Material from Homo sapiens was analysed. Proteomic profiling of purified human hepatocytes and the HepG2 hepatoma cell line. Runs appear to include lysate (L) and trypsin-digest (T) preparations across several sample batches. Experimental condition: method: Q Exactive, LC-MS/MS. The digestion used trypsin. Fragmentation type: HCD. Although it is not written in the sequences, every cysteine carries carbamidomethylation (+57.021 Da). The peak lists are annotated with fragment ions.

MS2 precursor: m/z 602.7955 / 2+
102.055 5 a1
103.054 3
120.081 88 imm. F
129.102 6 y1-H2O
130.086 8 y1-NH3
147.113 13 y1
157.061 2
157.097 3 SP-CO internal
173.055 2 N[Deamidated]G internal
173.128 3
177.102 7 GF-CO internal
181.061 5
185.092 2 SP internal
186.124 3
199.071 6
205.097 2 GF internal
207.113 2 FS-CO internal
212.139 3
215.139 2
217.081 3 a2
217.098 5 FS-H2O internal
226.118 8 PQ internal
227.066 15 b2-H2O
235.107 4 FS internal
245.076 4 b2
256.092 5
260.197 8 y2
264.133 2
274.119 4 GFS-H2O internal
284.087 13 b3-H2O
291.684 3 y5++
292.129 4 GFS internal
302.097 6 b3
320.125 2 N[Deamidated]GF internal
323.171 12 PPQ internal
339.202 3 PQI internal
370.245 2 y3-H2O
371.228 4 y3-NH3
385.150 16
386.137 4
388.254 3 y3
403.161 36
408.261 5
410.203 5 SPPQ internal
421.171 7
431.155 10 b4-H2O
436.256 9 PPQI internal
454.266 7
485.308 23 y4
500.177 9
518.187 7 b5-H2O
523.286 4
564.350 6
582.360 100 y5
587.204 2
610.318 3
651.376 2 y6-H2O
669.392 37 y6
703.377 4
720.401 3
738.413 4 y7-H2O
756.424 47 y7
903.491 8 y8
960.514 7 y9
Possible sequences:
1) EN[Deamidated]GFSSPPQIK - almost certain, 99%
Chemical formula: C53H81N13O19
Calculated mass: 1203.5772 Da
Share of listed intensity explained: 78%
Bonds covered: 9 of 10
Observed mass: 1203.576 Da
Residues whose order the peaks leave open: E1-N2